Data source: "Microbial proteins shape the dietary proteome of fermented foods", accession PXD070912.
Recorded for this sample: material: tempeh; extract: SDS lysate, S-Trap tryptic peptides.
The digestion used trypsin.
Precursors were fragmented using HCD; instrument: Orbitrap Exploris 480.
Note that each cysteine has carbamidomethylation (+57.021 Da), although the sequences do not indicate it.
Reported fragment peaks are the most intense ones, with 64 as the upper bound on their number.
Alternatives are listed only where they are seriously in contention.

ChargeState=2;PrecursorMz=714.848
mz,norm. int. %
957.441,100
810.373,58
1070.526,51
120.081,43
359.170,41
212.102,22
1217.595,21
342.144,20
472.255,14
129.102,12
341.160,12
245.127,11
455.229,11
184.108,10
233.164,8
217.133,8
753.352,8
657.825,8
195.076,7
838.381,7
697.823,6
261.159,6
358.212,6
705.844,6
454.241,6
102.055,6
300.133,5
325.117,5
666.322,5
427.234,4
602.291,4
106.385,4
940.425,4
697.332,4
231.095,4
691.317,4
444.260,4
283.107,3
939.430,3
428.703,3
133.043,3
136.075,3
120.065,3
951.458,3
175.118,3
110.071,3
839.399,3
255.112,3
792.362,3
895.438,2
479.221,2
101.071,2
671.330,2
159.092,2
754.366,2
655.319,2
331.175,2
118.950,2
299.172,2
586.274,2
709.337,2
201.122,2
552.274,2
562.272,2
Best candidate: NPFLFGSNRFET
Probability: 99%
Neutral mass: 1427.681 Da | Cleavage: one end was not made by the enzyme | Order not fixed by the main ion series: R9-E11
Fragment annotation:
102.055 y1-H2O
120.065 y1
120.081 immonium F
184.108 a2
195.076 b2-NH3
212.102 b2
217.133 internal-PF-CO
231.095 y2-H2O
233.164 internal-FL-CO
245.127 internal-PF
261.159 internal-FL
331.175 a3
341.160 b3-H2O
342.144 b3-NH3
358.212 internal-PFL
359.170 b3
444.260 a4
454.241 b4-H2O
455.229 b4-NH3
472.255 b4
479.221 y8^2
552.274 y4
602.291 b5-NH3
655.319 b11^2
657.825 y11^2
666.322 y5
705.844 p-H2O^2
753.352 y6
792.362 y7-H2O
810.373 y7
939.430 y8-H2O
940.425 y8-H2O isotope
957.441 y8
1070.526 y9
1217.595 y10